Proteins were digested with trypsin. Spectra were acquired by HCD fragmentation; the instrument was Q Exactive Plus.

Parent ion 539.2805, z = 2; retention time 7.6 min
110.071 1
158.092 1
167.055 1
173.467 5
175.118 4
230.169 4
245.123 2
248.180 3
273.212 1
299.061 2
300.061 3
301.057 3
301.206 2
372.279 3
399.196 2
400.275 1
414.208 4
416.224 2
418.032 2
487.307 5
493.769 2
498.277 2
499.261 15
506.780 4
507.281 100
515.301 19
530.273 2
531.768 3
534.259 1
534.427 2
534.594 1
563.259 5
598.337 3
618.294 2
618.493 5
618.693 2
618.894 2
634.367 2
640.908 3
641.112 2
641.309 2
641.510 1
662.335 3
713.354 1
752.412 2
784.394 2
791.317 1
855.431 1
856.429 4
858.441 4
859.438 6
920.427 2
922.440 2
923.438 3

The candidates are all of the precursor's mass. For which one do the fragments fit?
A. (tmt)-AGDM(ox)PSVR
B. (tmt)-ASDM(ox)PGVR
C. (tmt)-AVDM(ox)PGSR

(tmt)-AVDM(ox)PGSR, choice C. How many b and y ions does each candidate match? 2 for A, 2 for B and 7 for C.

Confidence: very strong, 99%
Ions assigned:
158.092,y1-NH3
175.118,y1
230.169,whole tag
245.123,y2-NH3
273.212,a1
301.206,b1
372.279,a2
399.196,y4-NH3
400.275,b2
416.224,y4
487.307,a3
499.261,y5-CH4SO
507.281,prec-CH4SO++
515.301,b3
530.273,prec-H2O++
563.259,y5
598.337,b4-CH4SO
662.335,b4
713.354,y7-CH4SO
752.412,b6-CH4SO